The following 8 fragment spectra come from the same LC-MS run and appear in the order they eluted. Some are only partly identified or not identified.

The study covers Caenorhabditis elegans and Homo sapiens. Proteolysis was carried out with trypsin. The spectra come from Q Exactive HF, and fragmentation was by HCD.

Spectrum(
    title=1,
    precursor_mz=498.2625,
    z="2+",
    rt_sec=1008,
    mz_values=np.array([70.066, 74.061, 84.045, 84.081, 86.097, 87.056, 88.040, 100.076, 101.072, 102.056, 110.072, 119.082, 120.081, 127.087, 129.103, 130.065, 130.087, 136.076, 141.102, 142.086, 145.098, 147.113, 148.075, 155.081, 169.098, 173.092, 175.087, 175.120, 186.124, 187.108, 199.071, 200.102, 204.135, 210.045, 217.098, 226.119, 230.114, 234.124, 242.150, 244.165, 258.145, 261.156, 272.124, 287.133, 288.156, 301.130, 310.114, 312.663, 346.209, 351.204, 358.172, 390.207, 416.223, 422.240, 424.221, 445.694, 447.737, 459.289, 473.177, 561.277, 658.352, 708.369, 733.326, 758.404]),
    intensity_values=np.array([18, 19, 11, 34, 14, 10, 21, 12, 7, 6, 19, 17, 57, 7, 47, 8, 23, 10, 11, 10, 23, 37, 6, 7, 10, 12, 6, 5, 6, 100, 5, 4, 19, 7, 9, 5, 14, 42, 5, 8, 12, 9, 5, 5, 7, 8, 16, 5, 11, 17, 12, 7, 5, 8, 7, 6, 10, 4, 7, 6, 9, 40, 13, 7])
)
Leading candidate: TK(cm)GTQAFGK
Match confidence: likely, 75%
Not ruled out: none in contention
Observed mass: 994.510 Da
Labelled peaks: a1 = 74.061; imm Q-17 = 84.045; imm K-17 = 84.081; imm Q = 101.072; imm F = 120.081; y1-18 = 129.103; y1-17 = 130.087; y1 = 147.113; y2-18 = 186.124; y2-17 = 187.108; y2 = 204.135; int(GTQ) = 287.133; b2 = 288.156; y3 = 351.204; int(GTQA) = 358.172; y4 = 422.240; y8^2 = 447.737; y7 = 708.369

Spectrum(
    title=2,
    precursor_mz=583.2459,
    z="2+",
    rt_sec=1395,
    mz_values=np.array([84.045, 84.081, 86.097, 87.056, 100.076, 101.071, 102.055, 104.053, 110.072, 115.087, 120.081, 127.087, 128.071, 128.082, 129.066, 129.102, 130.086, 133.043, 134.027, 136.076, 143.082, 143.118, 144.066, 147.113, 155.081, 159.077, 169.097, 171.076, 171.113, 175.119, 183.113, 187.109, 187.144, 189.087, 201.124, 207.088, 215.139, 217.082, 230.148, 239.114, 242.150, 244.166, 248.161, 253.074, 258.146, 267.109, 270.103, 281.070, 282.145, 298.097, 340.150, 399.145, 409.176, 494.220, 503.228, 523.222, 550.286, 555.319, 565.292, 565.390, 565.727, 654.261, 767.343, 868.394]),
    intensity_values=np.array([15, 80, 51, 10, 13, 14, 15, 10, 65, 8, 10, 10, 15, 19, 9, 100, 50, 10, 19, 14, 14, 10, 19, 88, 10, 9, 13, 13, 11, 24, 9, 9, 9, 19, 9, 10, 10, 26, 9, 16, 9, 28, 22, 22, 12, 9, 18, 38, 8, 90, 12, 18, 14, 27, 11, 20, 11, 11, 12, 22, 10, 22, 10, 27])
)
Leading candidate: C(cam)HTIMN(deam)C(cam)TK
Match confidence: very likely, 95%
Not ruled out: none in contention
Elemental formula: C45H76N14O16S3; Error: +4.0 ppm; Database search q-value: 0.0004; Protein's organism: Caenorhabditis elegans; Observed mass: 1164.477 Da; Residues whose order the peaks leave open: N6-C7
Labelled peaks: imm K-17 = 84.081; imm L/I = 86.097; imm M = 104.053; imm H = 110.072; y1-18 = 129.102; y1-17 = 130.086; a1 = 133.043; y1 = 147.113; int(TI-28) = 187.144; int(TI) = 215.139; y2-18 = 230.148; int(HT) = 239.114; y2 = 248.161; a2 = 270.103; b2 = 298.097; b3 = 399.145; b4-18 = 494.220; y8^2 = 503.228; y4 = 523.222; y5 = 654.261; y6 = 767.343; y7 = 868.394

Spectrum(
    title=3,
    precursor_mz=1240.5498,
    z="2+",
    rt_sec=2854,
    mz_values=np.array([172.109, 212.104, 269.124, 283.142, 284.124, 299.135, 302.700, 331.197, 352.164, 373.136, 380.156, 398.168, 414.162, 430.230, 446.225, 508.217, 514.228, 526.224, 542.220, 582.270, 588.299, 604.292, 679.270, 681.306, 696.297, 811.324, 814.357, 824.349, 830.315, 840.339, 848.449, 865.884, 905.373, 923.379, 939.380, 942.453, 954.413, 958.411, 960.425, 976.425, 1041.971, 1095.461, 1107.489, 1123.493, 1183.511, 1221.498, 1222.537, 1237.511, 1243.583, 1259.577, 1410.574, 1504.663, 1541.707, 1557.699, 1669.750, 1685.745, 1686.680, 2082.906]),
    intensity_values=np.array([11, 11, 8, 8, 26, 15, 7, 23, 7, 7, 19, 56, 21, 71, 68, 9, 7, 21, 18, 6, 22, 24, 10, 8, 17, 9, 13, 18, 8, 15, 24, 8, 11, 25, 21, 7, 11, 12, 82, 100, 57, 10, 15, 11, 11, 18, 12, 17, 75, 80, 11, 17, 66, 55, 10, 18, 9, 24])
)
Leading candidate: GGPGEP(ox)GQDGAP(ox)GQPGLP(ox)GSDGTP(ox)GEK
Match confidence: long shot, 30%
Not ruled out: GGPGEP(ox)GQDGAPGQP(ox)GLP(ox)GSDGTP(ox)GEK (long shot, 10%)
These differ only in where the modification sits.
Observed mass: 2479.085 Da
Labelled peaks (top candidate): b3 = 212.104; b4 = 269.124; int(GQP) = 283.142; int(PGE) = 284.124; int(P(ox)GQ) = 299.135; int(P(ox)GSD) = 373.136; b5-18 = 380.156; b5 = 398.168; int(P(ox)GQD) = 414.162; y4 = 446.225; int(P(ox)GQDGA) = 542.220; y6 = 604.292; b8-17 = 679.270; b8 = 696.297; b9 = 811.324; b11 = 939.380; y10-18 = 958.411; y10 = 976.425; y22^2 = 1041.971; y25^2 = 1183.511; b14 = 1237.511; y13 = 1243.583; b17 = 1504.663; y16 = 1541.707; y18 = 1669.750; y22 = 2082.906

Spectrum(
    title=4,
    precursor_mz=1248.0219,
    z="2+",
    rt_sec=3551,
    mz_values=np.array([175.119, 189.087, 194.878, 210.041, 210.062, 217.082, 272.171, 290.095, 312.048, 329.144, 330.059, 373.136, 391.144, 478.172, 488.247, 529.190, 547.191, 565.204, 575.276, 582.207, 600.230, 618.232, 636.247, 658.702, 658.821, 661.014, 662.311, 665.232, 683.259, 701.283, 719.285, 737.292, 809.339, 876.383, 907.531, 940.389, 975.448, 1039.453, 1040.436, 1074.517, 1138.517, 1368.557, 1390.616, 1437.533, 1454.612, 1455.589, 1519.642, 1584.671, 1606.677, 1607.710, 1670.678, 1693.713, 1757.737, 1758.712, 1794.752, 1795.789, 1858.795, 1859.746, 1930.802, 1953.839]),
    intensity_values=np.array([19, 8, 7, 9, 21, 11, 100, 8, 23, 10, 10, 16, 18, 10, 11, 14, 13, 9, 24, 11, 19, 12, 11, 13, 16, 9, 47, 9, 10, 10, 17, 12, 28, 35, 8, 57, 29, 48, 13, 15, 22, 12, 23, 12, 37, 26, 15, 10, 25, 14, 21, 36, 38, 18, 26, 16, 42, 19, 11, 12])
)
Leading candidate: SSDTSSATSSESNDVVMM(ox)SSSEPR isolated at M+1
Match confidence: very likely, 95%
Not ruled out: none in contention
Elemental formula: C94H156N28O47S2; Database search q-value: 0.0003; Protein's organism: Caenorhabditis elegans; Observed mass: 2494.029 Da (M+1 peak); Residues whose order the peaks leave open: S1-D3, S10-E11, S12-D14, S21-E22
Labelled peaks: y1 = 175.119; int(TS) = 189.087; int(DT) = 217.082; y2 = 272.171; b3 = 290.095; int(NDV) = 329.144; b4-18 = 373.136; b4 = 391.144; b5 = 478.172; y4 = 488.247; b6-18 = 547.191; b6 = 565.204; y5 = 575.276; b7-18 = 618.232; b7 = 636.247; y6 = 662.311; b8-18 = 719.285; b8 = 737.292; y7 = 809.339; y8-64 = 876.383; y8 = 940.389; y9-64 = 975.448; y9 = 1039.453; y10-64 = 1074.517; y10 = 1138.517; y13-64 = 1390.616; b15-18 = 1437.533; y13 = 1454.612; b15 = 1455.589; y15 = 1670.678; y16 = 1757.737; y17 = 1858.795

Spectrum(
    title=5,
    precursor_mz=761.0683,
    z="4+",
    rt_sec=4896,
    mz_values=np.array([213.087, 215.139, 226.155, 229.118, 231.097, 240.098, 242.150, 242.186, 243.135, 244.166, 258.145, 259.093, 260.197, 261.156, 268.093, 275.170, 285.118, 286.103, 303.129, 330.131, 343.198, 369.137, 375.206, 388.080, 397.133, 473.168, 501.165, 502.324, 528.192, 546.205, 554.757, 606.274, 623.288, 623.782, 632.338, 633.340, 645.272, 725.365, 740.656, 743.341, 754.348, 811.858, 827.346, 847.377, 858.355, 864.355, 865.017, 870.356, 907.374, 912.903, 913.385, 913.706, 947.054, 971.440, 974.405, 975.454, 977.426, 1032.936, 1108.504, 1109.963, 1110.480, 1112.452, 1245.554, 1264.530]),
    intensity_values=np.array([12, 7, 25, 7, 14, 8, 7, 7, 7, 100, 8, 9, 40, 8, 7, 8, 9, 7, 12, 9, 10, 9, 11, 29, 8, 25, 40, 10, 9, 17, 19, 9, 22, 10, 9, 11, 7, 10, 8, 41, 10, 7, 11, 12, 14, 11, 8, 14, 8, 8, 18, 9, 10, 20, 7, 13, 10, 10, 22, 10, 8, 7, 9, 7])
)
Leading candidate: SNTEETC(cam)HQEMADYVHHLDHC(cam)AMPK isolated at M+1
Match confidence: near certain, 98%
Not ruled out: none in contention
Elemental formula: C124H186N38O44S4; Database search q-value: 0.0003; Protein's organism: Caenorhabditis elegans; Observed mass: 3040.244 Da (M+1 peak); Residues whose order the peaks leave open: S1-N2, T6-C7, H8-Q9, Y14-V15, C21-A22, P24-K25
Labelled peaks: int(TE-18) = 213.087; y2-18 = 226.155; int(LD) = 229.118; int(TE) = 231.097; y2 = 244.166; int(EE) = 259.093; b3-18 = 285.118; b3-17 = 286.103; b3 = 303.129; y3 = 375.206; y9^2 = 554.757; y5 = 606.274; y10^2 = 623.288; y6 = 743.341; y12^2 = 754.348; y13^2 = 811.858; y20^3 = 827.346; y14^2 = 847.377; y7 = 858.355; y21^3 = 870.356; y15^2 = 912.903; y22^3 = 913.385; y23^3 = 947.054; y8 = 971.440; y16^2 = 977.426; y17-17^2 = 1032.936; y9 = 1108.504; y18^2 = 1109.963; y10 = 1245.554

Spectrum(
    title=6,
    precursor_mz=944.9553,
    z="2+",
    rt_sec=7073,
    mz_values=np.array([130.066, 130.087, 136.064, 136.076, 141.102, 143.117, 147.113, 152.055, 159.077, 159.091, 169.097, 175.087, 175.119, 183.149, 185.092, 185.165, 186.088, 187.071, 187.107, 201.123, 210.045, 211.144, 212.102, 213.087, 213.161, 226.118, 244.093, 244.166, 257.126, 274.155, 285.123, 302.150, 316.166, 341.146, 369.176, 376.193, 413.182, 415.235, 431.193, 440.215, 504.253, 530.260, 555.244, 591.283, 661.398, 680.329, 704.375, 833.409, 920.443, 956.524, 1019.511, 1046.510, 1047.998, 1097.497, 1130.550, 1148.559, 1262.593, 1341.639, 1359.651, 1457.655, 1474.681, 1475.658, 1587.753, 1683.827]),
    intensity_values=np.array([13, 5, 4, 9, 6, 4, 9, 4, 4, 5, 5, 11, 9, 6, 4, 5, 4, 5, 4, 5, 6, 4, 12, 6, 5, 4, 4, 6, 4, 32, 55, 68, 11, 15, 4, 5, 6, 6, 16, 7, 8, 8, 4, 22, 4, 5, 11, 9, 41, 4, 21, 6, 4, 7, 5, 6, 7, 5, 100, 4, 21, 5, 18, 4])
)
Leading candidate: VW(ox)LDPNEVSEISGANSR
Match confidence: likely, 75%
Not ruled out: none in contention
Observed mass: 1887.896 Da
Labelled peaks: imm W = 159.091; int(VS-18) = 169.097; y1 = 175.119; int(DP-28) = 185.092; int(AN) = 186.088; int(VS) = 187.107; int(IS) = 201.123; int(PN) = 212.102; int(DP) = 213.087; int(NE) = 244.093; a2 = 274.155; b2 = 302.150; int(W(ox)L) = 316.166; int(PNE) = 341.146; y3 = 376.193; b3 = 415.235; int(W(ox)LD) = 431.193; int(LDPN) = 440.215; y5 = 504.253; b4 = 530.260; y6 = 591.283; y13^2 = 680.329; y7 = 704.375; y8 = 833.409; y9 = 920.443; y10 = 1019.511; y11-18 = 1130.550; y11 = 1148.559; y12 = 1262.593; y13-18 = 1341.639; y13 = 1359.651; y14-17 = 1457.655; y14 = 1474.681; y15 = 1587.753

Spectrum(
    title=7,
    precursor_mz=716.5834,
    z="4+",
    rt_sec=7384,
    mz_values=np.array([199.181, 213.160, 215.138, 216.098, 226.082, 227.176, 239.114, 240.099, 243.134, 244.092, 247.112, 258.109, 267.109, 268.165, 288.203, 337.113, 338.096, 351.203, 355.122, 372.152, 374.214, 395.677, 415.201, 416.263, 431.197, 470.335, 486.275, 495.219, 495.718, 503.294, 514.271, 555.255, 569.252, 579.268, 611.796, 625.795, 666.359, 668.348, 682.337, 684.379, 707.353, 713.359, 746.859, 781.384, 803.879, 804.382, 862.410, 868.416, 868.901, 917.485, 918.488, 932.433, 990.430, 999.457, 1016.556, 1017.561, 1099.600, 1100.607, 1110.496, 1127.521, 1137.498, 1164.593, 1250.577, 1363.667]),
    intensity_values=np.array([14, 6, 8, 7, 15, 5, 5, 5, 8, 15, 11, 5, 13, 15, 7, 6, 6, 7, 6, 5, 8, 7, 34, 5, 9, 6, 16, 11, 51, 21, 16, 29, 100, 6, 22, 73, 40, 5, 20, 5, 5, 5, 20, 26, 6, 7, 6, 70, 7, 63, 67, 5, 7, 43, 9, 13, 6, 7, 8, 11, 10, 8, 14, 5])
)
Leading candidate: HELDTHGAEFLIENEQMSDYSQIR isolated at M+1
Match confidence: near certain, 99%
Not ruled out: none in contention
Elemental formula: C122H184N34O44S; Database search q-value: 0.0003; Protein's organism: Caenorhabditis elegans; Observed mass: 2862.304 Da (M+1 peak); Residues whose order the peaks leave open: H1-E2, L3-D4, T5-G7, I23-R24
Labelled peaks: int(LI-28) = 199.181; int(EL-28) = 215.138; int(SQ) = 216.098; int(EN-18) = 226.082; int(LI) = 227.176; a2 = 239.114; int(EQ-18) = 240.099; int(EL) = 243.134; int(EN) = 244.092; int(EQ) = 258.109; b2 = 267.109; y2 = 288.203; int(NEQ) = 372.152; b7^2 = 395.677; y3 = 416.263; b8^2 = 431.197; b4 = 495.219; b9^2 = 495.718; y4 = 503.294; y9-18^2 = 555.255; b10^2 = 569.252; b15^3 = 579.268; b11^2 = 625.795; y5 = 666.359; b12^2 = 682.337; b13^2 = 746.859; y6 = 781.384; b14^2 = 803.879; b14^2 M+1 = 804.382; y7 = 868.416; b16^2 = 932.433; b9 = 990.430; y8 = 999.457; y9-17 = 1110.496; y9 = 1127.521; b10 = 1137.498; b11 = 1250.577; b12 = 1363.667

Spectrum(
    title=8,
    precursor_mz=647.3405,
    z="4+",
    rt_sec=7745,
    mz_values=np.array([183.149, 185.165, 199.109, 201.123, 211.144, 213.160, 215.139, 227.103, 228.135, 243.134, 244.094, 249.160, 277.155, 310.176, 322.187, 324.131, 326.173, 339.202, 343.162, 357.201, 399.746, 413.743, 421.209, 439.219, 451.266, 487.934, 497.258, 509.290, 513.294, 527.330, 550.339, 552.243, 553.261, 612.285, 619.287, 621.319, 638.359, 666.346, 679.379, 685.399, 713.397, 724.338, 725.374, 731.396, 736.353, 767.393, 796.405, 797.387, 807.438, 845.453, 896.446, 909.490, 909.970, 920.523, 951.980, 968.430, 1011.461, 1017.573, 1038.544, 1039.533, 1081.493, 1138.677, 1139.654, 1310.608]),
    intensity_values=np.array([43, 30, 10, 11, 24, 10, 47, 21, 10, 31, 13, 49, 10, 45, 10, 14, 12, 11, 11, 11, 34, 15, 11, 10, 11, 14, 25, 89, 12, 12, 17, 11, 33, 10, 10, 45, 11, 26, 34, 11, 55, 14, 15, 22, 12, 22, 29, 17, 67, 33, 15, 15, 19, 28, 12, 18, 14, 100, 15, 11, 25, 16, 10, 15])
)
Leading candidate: RKLEGEIQAIHADLDETLNEYK isolated at M+1
Match confidence: near certain, 99%
Not ruled out: none in contention
Elemental formula: C112H181N31O39; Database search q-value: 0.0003; Protein's organism: Caenorhabditis elegans; Observed mass: 2585.333 Da (M+1 peak); Residues whose order the peaks leave open: R1-E4, G5-E6, Q8-A9, A12-D13, Y21-K22
Labelled peaks: y2 = 310.176; int(AIH) = 322.187; int(HAD) = 324.131; b6^2 = 357.201; b7^2 = 413.743; y3-18 = 421.209; y3 = 439.219; b13^3 = 487.934; b9^2 = 513.294; b4 = 527.330; y4 = 553.261; b11^2 = 638.359; y5 = 666.346; a6 = 685.399; b6 = 713.397; y12^2 = 724.338; b13^2 = 731.396; y6 = 767.393; b15^2 = 845.453; y7 = 896.446; b16^2 = 909.970; b17-17^2 = 951.980; y8 = 1011.461; y11 = 1310.608